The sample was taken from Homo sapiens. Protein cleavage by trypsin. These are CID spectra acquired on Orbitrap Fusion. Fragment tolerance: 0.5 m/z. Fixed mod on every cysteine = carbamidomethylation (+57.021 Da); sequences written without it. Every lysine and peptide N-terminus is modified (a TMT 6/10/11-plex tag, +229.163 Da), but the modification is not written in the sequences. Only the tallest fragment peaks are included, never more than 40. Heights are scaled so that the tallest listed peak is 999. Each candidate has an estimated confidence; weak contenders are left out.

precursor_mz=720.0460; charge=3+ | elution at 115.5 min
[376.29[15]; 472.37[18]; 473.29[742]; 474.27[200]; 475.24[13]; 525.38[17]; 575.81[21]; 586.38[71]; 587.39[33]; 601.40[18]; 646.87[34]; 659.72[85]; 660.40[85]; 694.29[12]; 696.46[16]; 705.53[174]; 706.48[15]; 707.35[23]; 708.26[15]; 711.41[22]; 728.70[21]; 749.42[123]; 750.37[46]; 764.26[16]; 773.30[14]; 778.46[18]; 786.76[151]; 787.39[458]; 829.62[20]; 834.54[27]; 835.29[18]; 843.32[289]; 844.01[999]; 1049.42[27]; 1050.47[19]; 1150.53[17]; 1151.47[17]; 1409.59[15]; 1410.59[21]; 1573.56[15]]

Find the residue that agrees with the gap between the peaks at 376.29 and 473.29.
Gap: 97.00 | Match: proline (P) | Residue mass: 97.05

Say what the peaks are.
{"376.29": "y1", "473.29": "y2", "474.27": "y2 isotope", "575.81": "b9++", "586.38": "y3", "587.39": "y3 isotope", "646.87": "b10-H2O++", "705.53": "b11++", "707.35": "b4", "749.42": "y4", "750.37": "y4 isotope", "786.76": "b12++", "834.54": "b13-H2O++", "843.32": "b13++", "1049.42": "b8", "1050.47": "b8 isotope", "1150.53": "b9", "1409.59": "b11"}

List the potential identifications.
- EGYQGDGLTCVYIPK	99%